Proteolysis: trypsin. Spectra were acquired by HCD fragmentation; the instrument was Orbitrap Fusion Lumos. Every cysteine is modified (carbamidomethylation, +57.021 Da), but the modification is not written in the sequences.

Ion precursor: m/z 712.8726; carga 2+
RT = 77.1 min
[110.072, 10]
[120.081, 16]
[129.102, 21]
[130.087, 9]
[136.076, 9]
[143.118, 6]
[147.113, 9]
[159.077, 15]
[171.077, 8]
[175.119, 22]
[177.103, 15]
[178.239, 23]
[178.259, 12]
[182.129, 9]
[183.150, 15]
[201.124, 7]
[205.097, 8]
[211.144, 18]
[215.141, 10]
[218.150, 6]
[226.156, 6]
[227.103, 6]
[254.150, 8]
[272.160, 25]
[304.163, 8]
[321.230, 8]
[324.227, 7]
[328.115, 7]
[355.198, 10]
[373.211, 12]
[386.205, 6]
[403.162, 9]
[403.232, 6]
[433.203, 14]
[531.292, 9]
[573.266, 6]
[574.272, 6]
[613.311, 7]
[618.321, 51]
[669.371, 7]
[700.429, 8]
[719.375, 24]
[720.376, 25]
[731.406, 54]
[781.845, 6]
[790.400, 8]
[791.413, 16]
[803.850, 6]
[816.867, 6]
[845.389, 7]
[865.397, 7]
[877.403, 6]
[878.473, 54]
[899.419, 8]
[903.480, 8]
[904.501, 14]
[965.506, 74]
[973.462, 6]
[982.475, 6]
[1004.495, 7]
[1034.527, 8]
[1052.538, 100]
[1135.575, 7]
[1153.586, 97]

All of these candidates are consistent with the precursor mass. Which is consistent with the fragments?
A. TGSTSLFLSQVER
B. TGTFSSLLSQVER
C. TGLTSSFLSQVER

C, i.e. TGLTSSFLSQVER.

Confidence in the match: 0.99
Fragment annotation: immonium F = 120.081; b2 = 159.077; y1 = 175.119; internal LS = 201.124; internal LT = 215.141; b3-H2O = 254.150; b3 = 272.160; y2 = 304.163; b4-H2O = 355.198; b4 = 373.211; y3-NH3 = 386.205; y3 = 403.232; y4 = 531.292; y5 = 618.321; y6 = 731.406; y7 = 878.473; y8 = 965.506; y9-H2O = 1034.527; y9 = 1052.538; y10-H2O = 1135.575; y10 = 1153.586